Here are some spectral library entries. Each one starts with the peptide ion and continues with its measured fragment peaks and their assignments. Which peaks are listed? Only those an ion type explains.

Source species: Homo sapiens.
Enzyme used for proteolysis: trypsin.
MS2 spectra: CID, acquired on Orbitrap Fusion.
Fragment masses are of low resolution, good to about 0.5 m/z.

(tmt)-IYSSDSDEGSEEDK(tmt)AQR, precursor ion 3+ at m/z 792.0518
343.3;12% [b1] 366.2;43% [y4 2+] 506.3;9% [b2] 625.0;44% [y9 2+] 680.5;37% [b4] 689.5;100% [y10 2+] 731.3;16% [y4] 934.8;11% [y15 2+] 997.4;47% [b7] 1001.2;8% [b14 2+]
1016.6;16% [y16 2+] 1036.4;11% [b15 2+] 1100.3;45% [b16 2+] 1643.7;14% [b13]
Confidence in the match: secure

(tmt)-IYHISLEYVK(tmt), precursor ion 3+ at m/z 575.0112
376.2;51% [y1] 377.4;12% [y1 isotope] 413.3;11% [b5-H2O 2+] 422.4;20% [b5 2+] 469.9;22% [b6-H2O 2+] 475.4;31% [y2] 478.7;6% [b6 2+] 543.2;100% [b7 2+] 568.9;20% [precursor-H2O 3+] 625.0;54% [b8 2+]
638.4;27% [y3] 639.5;5% [y3 isotope] 643.3;13% [b3] 674.5;26% [b9 2+] 756.5;67% [b4] 767.4;17% [y4]
Confidence in the match: secure